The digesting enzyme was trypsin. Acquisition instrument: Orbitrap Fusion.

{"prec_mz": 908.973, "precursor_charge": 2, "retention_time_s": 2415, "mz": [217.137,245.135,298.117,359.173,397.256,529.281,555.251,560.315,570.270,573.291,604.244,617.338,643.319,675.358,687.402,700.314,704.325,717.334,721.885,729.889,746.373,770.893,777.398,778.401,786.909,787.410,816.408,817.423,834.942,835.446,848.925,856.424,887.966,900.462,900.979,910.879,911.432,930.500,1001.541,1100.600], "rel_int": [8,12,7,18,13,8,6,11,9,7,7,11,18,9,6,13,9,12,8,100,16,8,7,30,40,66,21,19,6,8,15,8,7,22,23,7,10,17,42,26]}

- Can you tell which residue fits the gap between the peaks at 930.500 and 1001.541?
  Taking the difference yields 71.041, in agreement with alanine (A), residue mass 71.037.

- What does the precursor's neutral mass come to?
  1815.931 Da; that is (m/z − 1.00728) times 2.

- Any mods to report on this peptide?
  Modifications to report: none.

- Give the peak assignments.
  397.256 [y3], 560.315 [y4], 617.338 [y5], 746.373 [y6], 817.423 [y7], 930.500 [y8], 1001.541 [y9], 1100.600 [y10], 729.889 [y13++], 786.909 [y14++], 245.135 [b2], 359.173 [b3], 570.270 [b5], 717.334 [b6], 816.408 [b7], 778.401 [y14-NH3++], 834.942 [y15-NH3++], 700.314 [b6-NH3], 217.137 [a2], 900.462 [prec-NH3++], 787.410 [y14++ iso1], 835.446 [y15-NH3++ iso1]

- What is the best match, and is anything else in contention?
  MINPNFVAIAEGYHIK
Reliability: 0.99

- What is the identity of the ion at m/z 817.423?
  Peak at m/z 817.423, assigned y7: the last 7 residues (AEGYHIK), charge 1+.